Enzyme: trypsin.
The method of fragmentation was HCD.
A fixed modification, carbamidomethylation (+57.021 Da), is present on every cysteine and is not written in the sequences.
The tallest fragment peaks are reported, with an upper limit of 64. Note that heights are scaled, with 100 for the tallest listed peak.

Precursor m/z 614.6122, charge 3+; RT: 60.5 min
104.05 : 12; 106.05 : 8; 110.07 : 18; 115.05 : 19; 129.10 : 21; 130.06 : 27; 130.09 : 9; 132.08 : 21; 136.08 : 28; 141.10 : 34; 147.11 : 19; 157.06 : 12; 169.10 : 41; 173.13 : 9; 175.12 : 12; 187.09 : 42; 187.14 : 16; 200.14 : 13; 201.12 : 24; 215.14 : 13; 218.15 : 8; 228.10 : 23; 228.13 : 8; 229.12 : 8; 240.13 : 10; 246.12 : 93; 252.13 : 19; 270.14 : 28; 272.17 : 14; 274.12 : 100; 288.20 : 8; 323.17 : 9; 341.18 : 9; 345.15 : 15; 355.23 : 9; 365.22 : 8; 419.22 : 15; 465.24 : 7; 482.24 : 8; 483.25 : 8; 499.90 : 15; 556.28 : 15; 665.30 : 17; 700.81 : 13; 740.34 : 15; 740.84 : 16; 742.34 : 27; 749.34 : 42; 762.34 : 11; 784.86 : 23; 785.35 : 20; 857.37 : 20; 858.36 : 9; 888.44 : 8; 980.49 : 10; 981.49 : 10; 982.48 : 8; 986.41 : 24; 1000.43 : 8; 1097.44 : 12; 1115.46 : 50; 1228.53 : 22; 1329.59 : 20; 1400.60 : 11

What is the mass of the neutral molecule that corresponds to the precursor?
1840.815 Da, which is the difference m/z − 1.00728 multiplied by 3.

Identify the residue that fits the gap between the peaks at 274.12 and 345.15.
The gap comes to 71.03. The residue that fits is alanine (A), residue mass 71.04.

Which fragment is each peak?
110.07 H immonium
129.10 y1-H2O
130.09 y1-NH3
141.10 internal AP-CO
147.11 y1
169.10 internal AP
187.14 internal TI-CO
215.14 internal TI
240.13 internal APA
246.12 a2
252.13 internal PAT-H2O
270.14 internal PAT
274.12 b2
341.18 internal APAT
345.15 b3
419.22 y4
499.90 y14^3
556.28 y5
665.30 y12^2
700.81 y13^2
740.34 y14-H2O^2
740.84 y14-H2O^2 M+1
742.34 y7
749.34 y14^2
784.86 y15^2
857.37 y8
986.41 y9
1097.44 y10-H2O
1115.46 y10
1228.53 y11
1329.59 y12

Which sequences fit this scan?
SWAPATIEEDGEHNGTK
Confidence: 99%
Runners-up: none